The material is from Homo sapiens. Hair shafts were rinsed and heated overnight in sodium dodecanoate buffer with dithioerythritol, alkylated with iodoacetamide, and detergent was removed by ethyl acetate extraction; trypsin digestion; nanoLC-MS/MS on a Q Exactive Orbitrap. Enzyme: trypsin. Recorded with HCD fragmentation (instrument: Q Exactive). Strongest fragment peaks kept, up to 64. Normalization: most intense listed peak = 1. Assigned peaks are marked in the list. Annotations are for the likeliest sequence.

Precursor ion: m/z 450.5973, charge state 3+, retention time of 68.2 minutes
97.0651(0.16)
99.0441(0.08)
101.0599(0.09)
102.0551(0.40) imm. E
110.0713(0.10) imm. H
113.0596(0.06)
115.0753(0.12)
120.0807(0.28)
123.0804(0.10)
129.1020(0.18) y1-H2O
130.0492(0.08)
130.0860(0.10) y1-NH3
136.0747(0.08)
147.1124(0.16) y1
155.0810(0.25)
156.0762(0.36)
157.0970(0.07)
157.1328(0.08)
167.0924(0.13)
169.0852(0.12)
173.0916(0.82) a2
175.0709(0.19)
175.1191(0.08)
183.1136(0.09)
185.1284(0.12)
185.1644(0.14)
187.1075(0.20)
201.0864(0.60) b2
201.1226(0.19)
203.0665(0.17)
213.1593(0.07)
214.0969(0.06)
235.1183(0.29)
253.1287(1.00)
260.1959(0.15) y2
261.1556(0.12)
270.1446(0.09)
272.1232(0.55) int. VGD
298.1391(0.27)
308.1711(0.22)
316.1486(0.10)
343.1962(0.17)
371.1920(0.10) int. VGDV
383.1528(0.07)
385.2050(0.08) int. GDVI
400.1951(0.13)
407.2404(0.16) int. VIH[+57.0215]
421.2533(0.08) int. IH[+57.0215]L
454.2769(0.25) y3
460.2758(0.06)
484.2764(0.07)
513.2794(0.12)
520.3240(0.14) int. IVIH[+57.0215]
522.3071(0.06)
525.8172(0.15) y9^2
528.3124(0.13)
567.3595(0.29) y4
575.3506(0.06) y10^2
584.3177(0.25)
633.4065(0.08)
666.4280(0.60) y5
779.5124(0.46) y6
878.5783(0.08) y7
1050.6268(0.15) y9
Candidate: AEVGDVIVIH[+57.0215]LK 90%
Formula: C61H104N16O18 | Intensity explained: 46% | Cleavages seen: 9 of 11 | Taxon: Homo sapiens | Order taken from the database: A1-E2, G4-D5